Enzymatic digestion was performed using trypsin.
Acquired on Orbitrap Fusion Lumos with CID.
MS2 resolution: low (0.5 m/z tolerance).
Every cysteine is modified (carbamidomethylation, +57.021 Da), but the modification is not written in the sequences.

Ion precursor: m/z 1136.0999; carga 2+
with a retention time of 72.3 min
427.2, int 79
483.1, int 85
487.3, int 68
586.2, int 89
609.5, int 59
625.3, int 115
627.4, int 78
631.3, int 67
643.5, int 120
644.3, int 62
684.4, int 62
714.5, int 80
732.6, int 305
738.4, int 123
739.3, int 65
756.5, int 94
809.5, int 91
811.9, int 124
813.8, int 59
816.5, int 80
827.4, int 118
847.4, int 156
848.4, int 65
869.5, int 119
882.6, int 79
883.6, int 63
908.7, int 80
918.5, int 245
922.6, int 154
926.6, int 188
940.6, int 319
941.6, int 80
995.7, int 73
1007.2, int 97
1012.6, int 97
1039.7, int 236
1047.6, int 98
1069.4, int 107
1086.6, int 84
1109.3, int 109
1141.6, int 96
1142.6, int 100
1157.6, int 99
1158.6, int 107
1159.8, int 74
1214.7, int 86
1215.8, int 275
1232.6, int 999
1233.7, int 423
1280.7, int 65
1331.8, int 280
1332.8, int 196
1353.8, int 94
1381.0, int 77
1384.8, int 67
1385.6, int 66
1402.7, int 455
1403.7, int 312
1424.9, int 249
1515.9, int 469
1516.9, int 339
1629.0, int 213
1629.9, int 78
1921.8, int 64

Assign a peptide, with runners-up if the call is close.
  LEADTLILAVGQEADTSFLHK [high]

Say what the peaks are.
b6-H2O at 625.3, y5 at 631.3, b6 at 643.5, b6 M+1 at 644.3, y6-H2O at 714.5, y6 at 732.6, b7-H2O at 738.4, b7-H2O M+1 at 739.3, b7 at 756.5, y7 at 847.4, y7 M+1 at 848.4, b8 at 869.5, y8 at 918.5, b9-H2O at 922.6, b9 at 940.6, b9 M+1 at 941.6, b10 at 1039.7, y9 at 1047.6, y10-H2O at 1157.6, y10-NH3 at 1158.6, y11-H2O at 1214.7, y11-NH3 at 1215.8, y11 at 1232.6, y11 M+1 at 1233.7, y12 at 1331.8, y12 M+1 at 1332.8, b13 at 1353.8, y13-H2O at 1384.8, y13 at 1402.7, y13 M+1 at 1403.7, b14 at 1424.9, y14 at 1515.9, y14 M+1 at 1516.9, y15 at 1629.0, y15 M+1 at 1629.9

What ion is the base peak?
The ion observed at m/z 1232.6 is y11. It represents the last 11 residues (GQEADTSFLHK), charge 1+.

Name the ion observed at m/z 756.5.
What appears at m/z 756.5 is b7, namely the first 7 residues (LEADTLI), charge 1+.

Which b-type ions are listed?
b6, b7, b8, b9, b10, b13 and b14.